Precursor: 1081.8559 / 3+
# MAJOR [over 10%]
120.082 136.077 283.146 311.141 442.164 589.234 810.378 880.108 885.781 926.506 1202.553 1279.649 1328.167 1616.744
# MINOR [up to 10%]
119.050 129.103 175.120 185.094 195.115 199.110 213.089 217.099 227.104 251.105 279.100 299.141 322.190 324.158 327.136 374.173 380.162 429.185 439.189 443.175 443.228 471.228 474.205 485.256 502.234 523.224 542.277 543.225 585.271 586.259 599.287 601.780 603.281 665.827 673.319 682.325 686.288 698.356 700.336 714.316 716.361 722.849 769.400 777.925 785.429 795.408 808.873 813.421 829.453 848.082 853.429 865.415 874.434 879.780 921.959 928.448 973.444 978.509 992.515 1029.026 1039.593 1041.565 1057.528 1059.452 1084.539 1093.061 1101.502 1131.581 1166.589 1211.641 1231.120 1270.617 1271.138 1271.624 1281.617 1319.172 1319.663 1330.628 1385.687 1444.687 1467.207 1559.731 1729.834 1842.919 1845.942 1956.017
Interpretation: FYYDPPEFQTIIIGDNKTQYHMGYFR [99%]
Theoretical neutral mass: 3242.5172 Da
Mass error: +8.8 ppm
Share of listed intensity explained: 76%
Precursor neutral mass: 3242.546 Da
Residues the ladder does not order: F1-Y2
Annotation: 283.146 [a2], 1328.167 [y22++], 311.141 [b2], 136.077 [Imm-Y], 120.082 [Imm-F], 1279.649 [y21++], 1616.744 [y13], 810.378 [y6], 589.234 [b4], 1202.553 [y9], 442.164 [int(YYD)], 1319.663 [y22-NH3++], 542.277 [y4], 673.319 [y5], 722.849 [y11++], 973.444 [y7], 1444.687 [y11], 808.873 [y13++], 921.959 [y15++], 324.158 [int(PPE)], 1729.834 [y14], 599.287 [int(PPEFQ)], 1101.502 [y8], 1166.589 [y19++], 474.205 [b3], 865.415 [y14++], 1842.919 [y15], 299.141 [int(YY-CO)], 1029.026 [y17++], 700.336 [int(PPEFQT)], 471.228 [int(PPEF)], 227.104 [int(PE)], 1385.687 [y23++], 175.120 [y1], 1319.172 [y22-H2O++], 279.100 [int(YD)], 1093.061 [y18++], 978.509 [y16++], 322.190 [y2], 1084.539 [y18-NH3++], 374.173 [int(PEF)], 601.780 [y9++], 185.094 [int(DP-CO)], 502.234 [int(PEFQ)], 1231.120 [y20++], 1467.207 [y24++], 603.281 [int(PEFQT)], 1559.731 [y12], 327.136 [int(YY)], 195.115 [int(PP)], 686.288 [b5], 485.256 [y3], 439.189 [int(DPPE)], 1271.138 [y21-NH3++], 665.827 [y10++], 1059.452 [b8], 199.110 [int(PE-CO)], 213.089 [int(DP)], 251.105 [int(YD-CO)]

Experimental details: The sample under study is from Homo sapiens. The sample was digested using trypsin. The method of fragmentation was HCD.